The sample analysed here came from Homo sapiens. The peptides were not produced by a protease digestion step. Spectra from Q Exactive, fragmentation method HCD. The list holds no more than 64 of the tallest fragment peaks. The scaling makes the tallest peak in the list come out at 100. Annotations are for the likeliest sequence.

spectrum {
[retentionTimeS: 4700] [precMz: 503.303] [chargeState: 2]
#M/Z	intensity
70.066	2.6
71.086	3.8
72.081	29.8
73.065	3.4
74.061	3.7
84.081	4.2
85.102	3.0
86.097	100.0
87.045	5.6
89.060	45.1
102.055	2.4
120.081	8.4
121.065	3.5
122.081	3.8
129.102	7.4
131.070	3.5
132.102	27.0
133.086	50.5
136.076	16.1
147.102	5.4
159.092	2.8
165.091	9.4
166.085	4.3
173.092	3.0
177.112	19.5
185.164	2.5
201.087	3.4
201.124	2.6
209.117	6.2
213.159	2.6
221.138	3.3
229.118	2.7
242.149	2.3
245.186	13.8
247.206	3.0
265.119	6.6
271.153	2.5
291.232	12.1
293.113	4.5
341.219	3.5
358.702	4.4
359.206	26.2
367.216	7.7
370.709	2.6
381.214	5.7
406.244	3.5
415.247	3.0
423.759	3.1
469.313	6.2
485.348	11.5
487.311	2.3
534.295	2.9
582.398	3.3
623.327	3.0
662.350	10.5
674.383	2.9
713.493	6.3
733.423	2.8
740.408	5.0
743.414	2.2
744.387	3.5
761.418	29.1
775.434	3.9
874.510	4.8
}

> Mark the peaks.
imm. V at 72.081; imm. K-NH3 at 84.081; imm. L/I at 86.097; imm. E at 102.055; y1 at 132.102; imm. Y at 136.076; int(VL-CO) at 185.164; int(VL) at 213.159; int(LQ) at 242.149; y2 at 245.186; a2 at 265.119; b2 at 293.113; int(LQV) at 341.219; b6^2 at 381.214; int(KLQV) at 469.313; b4 at 534.295; b5 at 662.350; y6 at 713.493; a6 at 733.423; b6-H2O at 743.414; b6-NH3 at 744.387; b6 at 761.418; b7 at 874.510

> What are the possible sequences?
YEKLQVLL (95%)